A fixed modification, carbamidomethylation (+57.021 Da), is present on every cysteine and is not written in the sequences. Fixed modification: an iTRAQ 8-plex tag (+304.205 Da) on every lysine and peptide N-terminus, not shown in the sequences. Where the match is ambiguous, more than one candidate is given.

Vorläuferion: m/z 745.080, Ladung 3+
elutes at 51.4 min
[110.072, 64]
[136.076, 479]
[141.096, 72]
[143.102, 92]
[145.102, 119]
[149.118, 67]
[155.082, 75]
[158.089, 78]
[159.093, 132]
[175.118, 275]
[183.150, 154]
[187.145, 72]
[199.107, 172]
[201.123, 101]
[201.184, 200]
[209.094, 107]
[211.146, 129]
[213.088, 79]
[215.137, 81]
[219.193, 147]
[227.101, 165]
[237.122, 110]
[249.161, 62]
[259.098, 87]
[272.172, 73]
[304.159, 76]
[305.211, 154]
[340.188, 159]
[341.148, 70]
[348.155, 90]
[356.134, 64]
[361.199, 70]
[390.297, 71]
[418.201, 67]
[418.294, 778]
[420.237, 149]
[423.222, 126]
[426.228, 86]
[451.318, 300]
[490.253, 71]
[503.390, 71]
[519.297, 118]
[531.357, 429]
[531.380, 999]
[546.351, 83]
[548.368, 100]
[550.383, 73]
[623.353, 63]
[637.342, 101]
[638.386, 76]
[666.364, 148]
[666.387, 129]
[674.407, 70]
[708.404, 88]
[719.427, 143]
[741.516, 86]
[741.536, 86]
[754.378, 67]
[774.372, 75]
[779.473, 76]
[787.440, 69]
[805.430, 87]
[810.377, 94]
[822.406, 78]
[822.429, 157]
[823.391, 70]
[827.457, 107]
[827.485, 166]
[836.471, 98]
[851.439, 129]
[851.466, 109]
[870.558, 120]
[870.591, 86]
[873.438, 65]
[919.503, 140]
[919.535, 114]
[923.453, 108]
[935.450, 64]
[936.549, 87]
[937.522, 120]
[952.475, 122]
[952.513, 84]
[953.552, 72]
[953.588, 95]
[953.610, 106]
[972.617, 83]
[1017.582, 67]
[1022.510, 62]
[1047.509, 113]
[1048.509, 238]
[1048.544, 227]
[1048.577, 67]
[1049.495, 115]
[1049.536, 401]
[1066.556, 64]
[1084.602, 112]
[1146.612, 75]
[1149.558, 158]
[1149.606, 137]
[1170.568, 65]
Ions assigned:
ion	m/z
y1 +R	175.118
y2 +W	361.199
y4 +LY	637.342
y6 +NA	822.429
y8 +PE	1048.509
y9 +T	1149.558
b1 +L	418.294
b2 +I	531.380
b4 +PL	741.516
b5 +E	870.558
b6-H2O	953.588
a1	390.297
a2	503.390
internal PLE	340.188
Imm-Y	136.076
Imm-W	159.093
tag ion	305.211
Likeliest peptide: LIPLETLTPENALYWR (confidence 0.90)
Molecular formula: C98[13C]7H165N24[15N]O28 | Intensity explained: 32% | Source protein: Nuclear condensin complex subunit 3 C-terminal domain-containing protein (NCAPG, A0ABI7ZCZ7) | Position in protein: 318-333 | Order not fixed by the main ion series: P3-L4, T6-L7, P9-E10, N11-A12, L13-Y14

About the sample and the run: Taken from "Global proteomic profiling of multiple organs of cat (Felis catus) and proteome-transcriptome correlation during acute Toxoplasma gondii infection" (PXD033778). The sample was sourced from Felis catus. Recorded for this sample: time: 7 days post-infection. Peptides were produced with trypsin as the protease. Instrument used: TripleTOF 5600.